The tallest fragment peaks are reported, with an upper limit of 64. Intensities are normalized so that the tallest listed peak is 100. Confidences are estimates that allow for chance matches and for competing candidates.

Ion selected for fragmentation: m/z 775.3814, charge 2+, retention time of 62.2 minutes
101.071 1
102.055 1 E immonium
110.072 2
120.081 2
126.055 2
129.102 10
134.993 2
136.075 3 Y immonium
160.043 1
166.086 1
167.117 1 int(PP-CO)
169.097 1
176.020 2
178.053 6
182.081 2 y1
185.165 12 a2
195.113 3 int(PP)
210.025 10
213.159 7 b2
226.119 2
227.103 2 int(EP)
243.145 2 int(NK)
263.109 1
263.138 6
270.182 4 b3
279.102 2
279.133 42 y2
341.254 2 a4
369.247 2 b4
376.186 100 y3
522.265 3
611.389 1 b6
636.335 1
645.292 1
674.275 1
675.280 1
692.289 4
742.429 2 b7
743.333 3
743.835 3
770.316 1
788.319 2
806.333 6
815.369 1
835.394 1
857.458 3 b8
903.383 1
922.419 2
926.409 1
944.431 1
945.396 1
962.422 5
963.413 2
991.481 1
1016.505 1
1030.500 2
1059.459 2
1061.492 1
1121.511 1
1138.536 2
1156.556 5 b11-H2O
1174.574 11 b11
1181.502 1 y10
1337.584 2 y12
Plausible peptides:
1. IVGVNKMDSTEPPY, 99%
Elemental formula: C68H108N16O23S | Calculated monoisotopic mass: 1548.7494 Da | Bond coverage: 9 of 13 | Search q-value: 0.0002 | Measured neutral mass: 1548.748 Da | Residues the ladder does not order: I1-V2, N5-K6, S9-E11

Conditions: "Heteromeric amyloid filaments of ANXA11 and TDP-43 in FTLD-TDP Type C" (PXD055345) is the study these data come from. Species of origin: Homo sapiens. Recorded for this sample: material: prefrontal cortex, sarkosyl-insoluble filament extract; clinical group: FTLD-TDP type C; extract: sarkosyl-insoluble, chymotrypsin digest; fraction: 4. The digest was prepared with chymotrypsin. The instrument in this experiment was Q Exactive Plus; ions were fragmented by HCD.